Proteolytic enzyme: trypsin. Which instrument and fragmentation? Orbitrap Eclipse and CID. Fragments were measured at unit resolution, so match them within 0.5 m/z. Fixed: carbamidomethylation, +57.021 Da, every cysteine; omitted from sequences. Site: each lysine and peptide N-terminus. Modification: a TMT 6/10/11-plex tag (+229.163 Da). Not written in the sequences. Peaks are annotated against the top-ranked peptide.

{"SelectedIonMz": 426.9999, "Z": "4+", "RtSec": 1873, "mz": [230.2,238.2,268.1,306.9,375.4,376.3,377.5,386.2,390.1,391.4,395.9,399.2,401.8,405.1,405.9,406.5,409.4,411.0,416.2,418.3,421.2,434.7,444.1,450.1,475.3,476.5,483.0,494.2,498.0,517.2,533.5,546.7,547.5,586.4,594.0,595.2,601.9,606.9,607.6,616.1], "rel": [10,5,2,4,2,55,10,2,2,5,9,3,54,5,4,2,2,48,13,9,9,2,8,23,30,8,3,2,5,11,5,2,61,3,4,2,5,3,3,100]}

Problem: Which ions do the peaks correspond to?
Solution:
y2^2: 238.2
y3^2: 306.9
y1: 376.3
y1 M+1: 377.5
b8^3: 411.0
b9^3: 444.1
y2: 475.3
b6^2: 483.0
b7^2: 547.5
b8^2: 616.1

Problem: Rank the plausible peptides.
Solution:
#1 TYTVRNEHVK [fairly high, 95%]

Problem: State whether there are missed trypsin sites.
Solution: Yes; the enzyme missed 1, after R5.

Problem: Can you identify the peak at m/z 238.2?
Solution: The peak at m/z 238.2 is the ion y2^2, which here means the last 2 residues (VK), charge 2+.